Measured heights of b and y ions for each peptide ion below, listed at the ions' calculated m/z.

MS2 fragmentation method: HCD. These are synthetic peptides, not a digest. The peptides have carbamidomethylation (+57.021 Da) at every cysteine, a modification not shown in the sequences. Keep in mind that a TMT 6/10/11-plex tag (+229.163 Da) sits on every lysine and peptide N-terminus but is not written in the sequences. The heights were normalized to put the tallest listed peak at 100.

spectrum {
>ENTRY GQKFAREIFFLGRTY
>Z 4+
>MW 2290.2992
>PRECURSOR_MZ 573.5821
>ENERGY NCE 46
  ProductMz  norm. int.         ion
===================================
     182.08          64          y1
     283.13          48          y2
     287.19          24          b1
     382.91          27       b6^3+
     386.76         100       b3^2+
     415.25          27          b2
     425.92          27       b7^3+
     439.23           9          y3
     460.29          73       b4^2+
     463.62          16       b8^3+
     495.81          46       b5^2+
     512.64          18       b9^3+
     561.66          22      b10^3+
     599.36           4      b11^3+
     609.34          59          y5
     618.37          19      b12^3+
     638.38          12       b7^2+
     694.92           8       b8^2+
     756.40          45          y6
     768.46          10       b9^2+
     841.99           5      b10^2+
     903.47          26          y7
    1016.56          11          y8
    1145.60           7          y9
}

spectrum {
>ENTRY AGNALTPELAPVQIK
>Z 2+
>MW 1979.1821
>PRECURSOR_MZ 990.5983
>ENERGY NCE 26
  ProductMz  norm. int.         ion
===================================
     301.21           6          b1
     358.23           2          b2
     376.28          33          y1
     472.27           9          b3
     489.36          15          y2
     543.31          19          b4
     612.38           1       y9^2+
     617.42          15          y3
     656.39          43          b5
     757.44         100          b6
     813.54          55          y5
     884.58          21          y6
     983.54          13          b8
     997.66           9          y7
    1096.62          19          b9
    1126.70           2          y8
    1167.66          42         b10
    1223.76          85          y9
    1324.80          27         y10
    1363.78           8         b12
    1437.89          10         y11
    1491.84           7         b13
    1508.92           3         y12
    1604.92          12         b14
    1679.99           3         y14
}

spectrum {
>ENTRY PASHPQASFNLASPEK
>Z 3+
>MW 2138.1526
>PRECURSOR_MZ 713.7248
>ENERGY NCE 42
  ProductMz  norm. int.         ion
===================================
     301.69           9       y3^2+
     311.68          27       b4^2+
     327.22           1          b1
     360.21           6       b5^2+
     376.28          58          y1
     398.26          28          b2
     424.23          68       b6^2+
     459.75          34       b7^2+
     485.29          63          b3
     503.27          20       b8^2+
     505.32          19          y2
     576.80           3       b9^2+
     602.37          70          y3
     622.35         100          b4
     633.83          11      b10^2+
     689.40          37          y4
     760.44          23          y5
     847.46           4          b6
     873.52           4          y6
     918.50           3          b7
     987.57           4          y7
    1005.53           1          b8
    1134.64           1          y8
    1266.64           1         b10
}